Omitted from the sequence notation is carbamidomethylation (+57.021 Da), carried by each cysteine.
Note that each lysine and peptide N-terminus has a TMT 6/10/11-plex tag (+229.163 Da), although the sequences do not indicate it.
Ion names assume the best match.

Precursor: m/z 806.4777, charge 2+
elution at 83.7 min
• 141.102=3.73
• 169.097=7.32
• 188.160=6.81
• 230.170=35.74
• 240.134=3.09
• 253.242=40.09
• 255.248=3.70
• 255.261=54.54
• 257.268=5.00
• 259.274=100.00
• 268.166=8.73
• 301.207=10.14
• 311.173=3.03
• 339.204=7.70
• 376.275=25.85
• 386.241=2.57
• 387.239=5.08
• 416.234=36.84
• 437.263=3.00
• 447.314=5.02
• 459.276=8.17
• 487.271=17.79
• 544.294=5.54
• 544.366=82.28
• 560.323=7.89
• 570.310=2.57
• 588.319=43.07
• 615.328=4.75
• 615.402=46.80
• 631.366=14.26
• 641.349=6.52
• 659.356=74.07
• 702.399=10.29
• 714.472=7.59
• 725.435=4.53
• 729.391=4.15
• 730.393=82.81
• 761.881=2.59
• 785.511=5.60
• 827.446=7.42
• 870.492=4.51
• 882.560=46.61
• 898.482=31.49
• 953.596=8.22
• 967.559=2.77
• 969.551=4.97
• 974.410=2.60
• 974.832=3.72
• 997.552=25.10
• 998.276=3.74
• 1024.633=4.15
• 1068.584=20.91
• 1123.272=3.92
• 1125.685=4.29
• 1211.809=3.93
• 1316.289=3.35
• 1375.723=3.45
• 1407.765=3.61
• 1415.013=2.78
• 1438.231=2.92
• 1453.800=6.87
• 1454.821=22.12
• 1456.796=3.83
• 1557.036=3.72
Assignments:
* 376.28 = y1
* 447.31 = y2
* 544.37 = y3
* 615.40 = y4
* 714.47 = y5
* 785.51 = y6
* 882.56 = y7
* 953.60 = y8
* 1024.63 = y9
* 1125.69 = y10
* 301.21 = b1
* 416.23 = b2
* 487.27 = b3
* 588.32 = b4
* 659.36 = b5
* 730.39 = b6
* 827.45 = b7
* 898.48 = b8
* 997.55 = b9
* 1068.58 = b10
* 570.31 = b4-H2O
* 641.35 = b5-H2O
* 459.28 = a3
* 560.32 = a4
* 631.37 = a5
* 702.40 = a6
* 870.49 = a8
* 969.55 = a9
* 141.10 = internal-AP-CO
* 169.10 = internal-AP
* 240.13 = internal-AAP
* 268.17 = internal-PAV
* 311.17 = internal-AAPA
* 339.20 = internal-APAV
* 230.17 = tag ion
Interpretation: ADATAAPAVAPAK (0.99)
Modified residues: only the fixed ones
Molecular formula: C66[13C]8H124N16[15N]2O21
Backbone bonds with an ion: 12 of 12
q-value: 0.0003
Observed mass: 1610.941 Da

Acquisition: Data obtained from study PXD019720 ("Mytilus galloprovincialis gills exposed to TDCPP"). The biological source of the sample is Mytilus galloprovincialis. Enzyme: trypsin. Instrument used: LTQ Orbitrap Elite.